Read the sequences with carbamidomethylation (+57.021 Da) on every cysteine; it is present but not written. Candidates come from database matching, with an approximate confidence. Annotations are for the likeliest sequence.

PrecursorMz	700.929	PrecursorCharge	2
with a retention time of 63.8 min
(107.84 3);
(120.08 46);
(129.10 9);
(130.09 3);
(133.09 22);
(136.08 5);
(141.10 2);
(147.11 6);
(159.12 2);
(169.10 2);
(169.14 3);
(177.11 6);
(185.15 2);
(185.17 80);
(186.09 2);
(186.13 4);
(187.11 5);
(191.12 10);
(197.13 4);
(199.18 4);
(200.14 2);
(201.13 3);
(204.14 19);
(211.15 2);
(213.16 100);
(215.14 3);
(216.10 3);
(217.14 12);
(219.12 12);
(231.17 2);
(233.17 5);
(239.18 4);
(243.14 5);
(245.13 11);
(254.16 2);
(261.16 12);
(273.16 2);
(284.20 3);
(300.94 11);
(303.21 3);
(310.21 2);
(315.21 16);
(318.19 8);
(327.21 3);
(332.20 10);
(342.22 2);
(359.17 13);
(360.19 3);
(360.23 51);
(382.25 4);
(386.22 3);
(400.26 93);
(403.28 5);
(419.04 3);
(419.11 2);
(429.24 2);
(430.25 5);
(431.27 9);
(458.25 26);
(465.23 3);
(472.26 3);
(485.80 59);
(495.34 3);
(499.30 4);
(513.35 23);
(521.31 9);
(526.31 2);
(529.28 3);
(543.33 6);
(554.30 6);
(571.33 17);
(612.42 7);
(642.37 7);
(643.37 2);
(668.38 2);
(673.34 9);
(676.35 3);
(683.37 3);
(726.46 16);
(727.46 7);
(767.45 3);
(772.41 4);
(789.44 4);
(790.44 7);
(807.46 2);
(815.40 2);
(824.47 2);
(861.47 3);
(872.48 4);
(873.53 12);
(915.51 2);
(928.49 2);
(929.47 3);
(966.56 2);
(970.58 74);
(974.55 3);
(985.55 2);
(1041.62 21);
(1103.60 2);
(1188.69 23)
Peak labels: 147.11 = y1 +K | 204.14 = y2 +G | 303.21 = y3 +V | 400.26 = y4 +P | 513.35 = y5 +L | 612.42 = y6 +V | 726.46 = y7 +N | 873.53 = y8 +F | 970.58 = y9 +P | 485.80 = y9²⁺ | 1041.62 = y10 +A | 521.31 = y10²⁺ | 1188.69 = y11 +F | 213.16 = b2 +VL | 360.23 = b3 +F | 431.27 = b4 +A | 789.44 = b7 +PFN | 129.10 = y1-H2O | 130.09 = y1-NH3 | 186.13 = y2-H2O | 187.11 = y2-NH3 | 382.25 = y4-H2O | 342.22 = b3-H2O | 772.41 = b7-NH3 | 185.17 = a2 | 403.28 = a4 | 141.10 = AP-CO internal | 169.10 = AP internal | 169.14 = PV-CO internal | 191.12 = FA-CO internal | 197.13 = PV internal | 211.15 = LP internal | 217.14 = PF-CO internal | 219.12 = FA internal | 233.17 = LF-CO internal | 245.13 = PF internal | 254.16 = PVG internal | 261.16 = LF internal | 310.21 = VLP internal | 327.21 = NVL internal | 332.20 = LFA internal | 359.17 = PFN internal | 458.25 = PFNV internal | 571.33 = PFNVL internal | 668.38 = PFNVLP internal | 120.08 = imm(F)
Suggested sequence: VLFAPFNVLPVGK
Reliability: 99%
Matched intensity: 79%; Cleavages seen: 11 of 12; Taxon: Carnobacterium divergens; Observed mass: 1399.843 Da; Cleavage: one end was not made by the enzyme

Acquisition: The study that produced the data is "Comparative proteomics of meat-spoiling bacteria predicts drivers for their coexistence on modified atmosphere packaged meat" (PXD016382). The sample: material: bacterial cells; medium: meat simulation medium; time: exponential growth phase. The proteins were cleaved with trypsin. Peptides were fragmented with HCD and the spectra were recorded on Q Exactive HF-X.